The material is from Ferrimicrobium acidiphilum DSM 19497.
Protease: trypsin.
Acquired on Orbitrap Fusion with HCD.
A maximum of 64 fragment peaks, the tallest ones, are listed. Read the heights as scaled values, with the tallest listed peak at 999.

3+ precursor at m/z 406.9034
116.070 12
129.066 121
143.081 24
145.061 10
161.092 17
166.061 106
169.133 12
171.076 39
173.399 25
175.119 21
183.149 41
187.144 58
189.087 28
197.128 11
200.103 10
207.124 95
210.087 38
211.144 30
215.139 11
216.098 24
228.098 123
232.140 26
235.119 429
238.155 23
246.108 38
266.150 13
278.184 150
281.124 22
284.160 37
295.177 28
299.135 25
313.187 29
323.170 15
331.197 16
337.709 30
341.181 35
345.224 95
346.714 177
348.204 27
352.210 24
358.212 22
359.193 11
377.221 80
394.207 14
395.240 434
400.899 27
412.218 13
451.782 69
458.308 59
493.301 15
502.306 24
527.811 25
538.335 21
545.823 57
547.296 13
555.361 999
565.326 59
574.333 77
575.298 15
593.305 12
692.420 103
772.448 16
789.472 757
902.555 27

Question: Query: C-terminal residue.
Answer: R = arginine.

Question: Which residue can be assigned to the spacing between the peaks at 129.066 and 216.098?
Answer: Observed 87.032, residue mass 87.032, matched to serine (S).

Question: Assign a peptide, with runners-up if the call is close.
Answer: AGSTIPHPIIGR, probability 99%

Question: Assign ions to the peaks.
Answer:
129.066: b2
145.061: GS internal
161.092: ST-CO internal
171.076: ST-H2O internal
175.119: y1
183.149: IP-CO internal
187.144: TI-CO internal
189.087: ST internal
197.128: TI-H2O internal
207.124: PH-CO internal
211.144: IP internal
215.139: TI internal
216.098: b3
228.098: GST-H2O internal
232.140: y2
235.119: PH internal
246.108: GST internal
278.184: y5^2
299.135: b4-H2O
345.224: y3
346.714: y6^2
348.204: IPH internal
359.193: GSTI internal
395.240: y7^2
400.899: prec-H2O^3
412.218: b5-H2O
451.782: y8^2
458.308: y4
493.301: y9-H2O^2
502.306: y9^2
538.335: y5-NH3
545.823: y10^2
555.361: y5
565.326: y11-H2O^2
574.333: y11^2
692.420: y6
772.448: y7-NH3
789.472: y7
902.555: y8

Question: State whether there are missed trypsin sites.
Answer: None.

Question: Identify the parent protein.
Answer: Small ribosomal subunit protein uS5 (rpsE, A0A0D8FXP4), residues 72 to 83.

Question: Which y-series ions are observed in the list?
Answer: y1, y2, y3, y4, y5, y6, y7, y8, y9, y10 and y11.

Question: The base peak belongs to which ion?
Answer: The peak at m/z 555.361 is the ion y5, which here means the last 5 residues (PIIGR), charge 1+.